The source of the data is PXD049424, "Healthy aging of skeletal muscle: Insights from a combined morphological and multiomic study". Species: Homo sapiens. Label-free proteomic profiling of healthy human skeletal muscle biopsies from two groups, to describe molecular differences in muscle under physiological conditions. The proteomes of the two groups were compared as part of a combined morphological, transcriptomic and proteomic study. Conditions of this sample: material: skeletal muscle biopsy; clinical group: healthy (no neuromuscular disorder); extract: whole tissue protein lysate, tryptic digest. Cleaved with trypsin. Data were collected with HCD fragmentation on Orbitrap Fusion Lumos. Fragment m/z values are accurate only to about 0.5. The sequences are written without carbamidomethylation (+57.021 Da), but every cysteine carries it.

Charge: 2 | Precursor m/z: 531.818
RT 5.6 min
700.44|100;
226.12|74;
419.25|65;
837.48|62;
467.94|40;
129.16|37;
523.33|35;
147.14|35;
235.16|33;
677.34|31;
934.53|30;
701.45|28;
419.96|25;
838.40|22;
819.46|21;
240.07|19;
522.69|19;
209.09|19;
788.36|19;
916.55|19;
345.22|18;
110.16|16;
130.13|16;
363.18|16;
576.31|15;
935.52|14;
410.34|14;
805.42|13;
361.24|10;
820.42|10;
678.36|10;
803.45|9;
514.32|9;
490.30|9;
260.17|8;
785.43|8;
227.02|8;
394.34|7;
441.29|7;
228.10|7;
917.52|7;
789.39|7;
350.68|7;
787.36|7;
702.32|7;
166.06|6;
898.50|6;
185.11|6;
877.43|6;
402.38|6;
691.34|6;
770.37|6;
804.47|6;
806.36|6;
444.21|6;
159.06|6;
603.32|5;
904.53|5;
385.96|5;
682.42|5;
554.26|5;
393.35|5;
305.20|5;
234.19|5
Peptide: KPHPIETLK (99%)
PTMs: none
Elemental formula: C49H83N13O13
Calculated monoisotopic mass: 1061.6233 Da
Share of listed intensity explained: 66%
From protein: Titin (TTN, Q8WZ42)
Species: Homo sapiens
Neutral mass: 1061.621 Da
Order not shown by the fragments: none
Assigned peaks: y6 = 700.44, b2 = 226.12, y7 2+ = 419.25, y7 = 837.48, y8 2+ = 467.94, y1-H2O = 129.16, y1 = 147.14, y8 = 934.53, y6 M+1 = 701.45, y7 M+1 = 838.40, y7-H2O = 819.46, p-H2O 2+ = 522.69, b2-NH3 = 209.09, b8 = 916.55, b3-H2O = 345.22, H immonium = 110.16, b3 = 363.18, y8 M+1 = 935.52, y7-H2O 2+ = 410.34, y3 = 361.24, b7 = 803.45, y4 = 490.30, y2 = 260.17, b7-H2O = 785.43, y6 2+ = 350.68, b8-H2O = 898.50, b7 M+1 = 804.47, y5 = 603.32, y6-H2O = 682.42